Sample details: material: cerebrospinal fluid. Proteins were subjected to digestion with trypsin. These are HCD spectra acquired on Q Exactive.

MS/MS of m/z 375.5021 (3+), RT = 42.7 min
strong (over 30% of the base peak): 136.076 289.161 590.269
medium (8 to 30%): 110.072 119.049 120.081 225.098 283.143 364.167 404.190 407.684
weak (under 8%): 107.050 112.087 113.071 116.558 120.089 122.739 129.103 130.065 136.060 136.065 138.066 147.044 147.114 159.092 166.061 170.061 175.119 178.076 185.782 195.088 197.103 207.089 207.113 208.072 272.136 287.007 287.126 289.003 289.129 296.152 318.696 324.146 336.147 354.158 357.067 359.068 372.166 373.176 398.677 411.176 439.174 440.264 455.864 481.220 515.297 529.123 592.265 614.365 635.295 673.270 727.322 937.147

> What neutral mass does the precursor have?
M = (m/z − 1.00728) × 3 = 1123.484 Da.

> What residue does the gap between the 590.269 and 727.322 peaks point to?
The gap is 137.053, which matches histidine (H), residue mass 137.059.

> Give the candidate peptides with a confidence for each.
YFSHWDNR
Certainty: 0.99

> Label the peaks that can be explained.
110.072  imm H
112.087  imm R-NH3
120.081  imm F
136.076  imm Y
159.092  imm W
175.119  y1
197.103  internal-SH-CO
207.089  internal-SH-H2O
225.098  internal-SH
272.136  y2-NH3
283.143  a2
287.126  y4-NH3++
289.161  y2
296.152  internal-HW-CO
324.146  internal-HW
354.158  internal-FSH-H2O
364.167  y5++
372.166  internal-FSH
398.677  y6-H2O++
404.190  y3
407.684  y6++
411.176  internal-SHW
439.174  internal-HWD
481.220  y7++
590.269  y4
727.322  y5